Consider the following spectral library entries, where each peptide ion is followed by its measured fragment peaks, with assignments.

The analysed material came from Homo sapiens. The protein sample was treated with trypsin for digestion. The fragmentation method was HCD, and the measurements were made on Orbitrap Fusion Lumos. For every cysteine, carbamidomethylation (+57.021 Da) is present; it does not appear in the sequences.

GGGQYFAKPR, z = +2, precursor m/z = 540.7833
[120.080,141] = imm F
[129.102,510]
[136.075,204] = imm Y
[145.096,206]
[147.112,250]
[167.085,565]
[173.091,136]
[175.119,452] = y1
[186.086,156]
[187.143,211]
[189.097,179]
[216.097,160]
[234.144,166]
[272.171,421] = y2
[300.129,251] = b4
[400.267,227] = y3
[471.299,294] = y4
[483.761,156] = y8²⁺
[509.303,174]
[512.278,134] = y9²⁺
[514.929,124]
[519.617,999]
[519.953,896]
[520.285,179]
[523.272,206]
[531.273,131]
[531.779,266] = parent-H2O²⁺
[532.281,284] = parent-H2O²⁺ 13C
[532.774,197]
[534.275,139]
[546.308,172]
[574.304,134]
[596.822,240]
[597.073,216]
[618.373,658] = y5
[731.453,181]
[741.421,130]
[781.433,677] = y6
[867.417,141]
[907.490,148]
Match confidence: confident